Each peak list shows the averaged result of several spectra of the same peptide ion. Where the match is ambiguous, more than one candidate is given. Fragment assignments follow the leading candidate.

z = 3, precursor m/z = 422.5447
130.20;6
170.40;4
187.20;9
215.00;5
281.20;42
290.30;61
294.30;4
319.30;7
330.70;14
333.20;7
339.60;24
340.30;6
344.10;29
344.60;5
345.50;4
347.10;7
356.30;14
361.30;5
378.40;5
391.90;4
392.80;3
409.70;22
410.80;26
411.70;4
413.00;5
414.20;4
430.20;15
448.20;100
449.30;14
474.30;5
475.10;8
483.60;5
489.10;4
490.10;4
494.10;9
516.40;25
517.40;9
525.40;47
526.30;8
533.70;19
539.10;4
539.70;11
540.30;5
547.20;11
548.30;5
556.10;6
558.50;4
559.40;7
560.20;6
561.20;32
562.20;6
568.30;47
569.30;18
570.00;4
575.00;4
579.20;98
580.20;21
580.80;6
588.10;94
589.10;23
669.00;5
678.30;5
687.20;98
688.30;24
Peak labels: 333.20: y(3)+, 448.20: y(4)+, 579.20: y(5)+, 290.30: y(5)++, 678.30: y(6)+, 339.60: y(6)++, 494.10: y(9)++, 489.10: b(4)+, 588.10: b(5)+, 687.20: b(6)+, 344.10: b(6)++, 409.70: b(7)++, 430.20: y(4)-H2O+, 330.70: y(6)-H2O++, 449.30: y(4)+ isotope, 580.20: y(5)+ isotope, 589.10: b(5)+ isotope, 688.30: b(6)+ isotope
Potential peptides: {"YDIPVVMDSAR": "firm, 99%"}
Elemental formula: C55H88N14O18S; Matched intensity: 58%; Backbone bonds with an ion: 6 of 10; Order taken from the database: Y1-D2, I3-P4, S9-R11

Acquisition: The sample was taken from Escherichia coli. Fragment ions were generated by CID. Fragments were measured at unit resolution, so match them within 0.5 m/z.